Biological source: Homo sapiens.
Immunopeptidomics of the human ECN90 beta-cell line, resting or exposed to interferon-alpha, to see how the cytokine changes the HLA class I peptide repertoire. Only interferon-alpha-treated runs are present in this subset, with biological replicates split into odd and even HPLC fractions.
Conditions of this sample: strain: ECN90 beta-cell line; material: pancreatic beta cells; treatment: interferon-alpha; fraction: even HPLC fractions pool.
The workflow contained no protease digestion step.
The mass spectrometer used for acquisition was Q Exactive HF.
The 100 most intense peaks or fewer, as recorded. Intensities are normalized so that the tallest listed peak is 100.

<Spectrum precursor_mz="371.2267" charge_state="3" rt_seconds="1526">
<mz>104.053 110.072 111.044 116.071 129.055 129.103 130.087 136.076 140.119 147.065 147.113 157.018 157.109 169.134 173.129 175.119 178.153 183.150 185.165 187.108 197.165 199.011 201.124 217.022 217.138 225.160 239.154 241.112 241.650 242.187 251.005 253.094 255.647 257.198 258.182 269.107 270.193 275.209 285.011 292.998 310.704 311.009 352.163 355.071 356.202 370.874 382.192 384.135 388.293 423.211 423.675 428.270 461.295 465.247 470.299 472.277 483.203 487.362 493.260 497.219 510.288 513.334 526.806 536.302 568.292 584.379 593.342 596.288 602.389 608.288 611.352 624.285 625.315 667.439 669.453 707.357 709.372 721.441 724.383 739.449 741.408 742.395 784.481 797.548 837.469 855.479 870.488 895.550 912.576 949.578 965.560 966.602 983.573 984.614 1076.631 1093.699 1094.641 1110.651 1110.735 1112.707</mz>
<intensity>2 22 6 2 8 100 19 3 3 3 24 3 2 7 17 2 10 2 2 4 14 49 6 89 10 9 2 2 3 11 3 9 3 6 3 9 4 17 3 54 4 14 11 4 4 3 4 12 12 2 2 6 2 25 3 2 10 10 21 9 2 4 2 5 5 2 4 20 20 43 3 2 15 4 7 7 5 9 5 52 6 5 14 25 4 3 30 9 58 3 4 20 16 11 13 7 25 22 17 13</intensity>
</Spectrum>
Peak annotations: 104.053 immonium M, 110.072 immonium H, 129.103 y1-H2O, 130.087 y1-NH3, 147.113 y1, 225.160 b2-NH3, 242.187 b2, 255.647 b4^2+, 257.198 y2-H2O, 258.182 y2-NH3, 275.209 y2, 352.163 int(HDV), 356.202 b3-NH3, 382.192 int(IMH), 384.135 int(MHD), 388.293 y3, 465.247 int(HDVI), 483.203 int(MHDV), 487.362 y4, 493.260 b4-NH3, 497.219 int(IMHD), 510.288 b4, 584.379 y5-H2O, 602.389 y5, 608.288 b5-NH3, 625.315 b5, 707.357 b6-NH3, 721.441 y6-H2O, 724.383 b6, 739.449 y6, 837.469 b7, 870.488 y7, 965.560 b8, 983.573 y8
Call: KIMHDVIKK
Probability correct: 99%
Not ruled out: n/a
Modified residues: none
Molecular formula: C50H90N14O12S
Precursor error: -0.1 ppm
Intensity explained: 44%
Bond coverage: 8 of 8
Protein match: Syntaxin-binding protein 1 (STXBP1, P61764)
Location: 13-21
Precursor neutral mass: 1110.658 Da
Order not fixed by the main ion series: none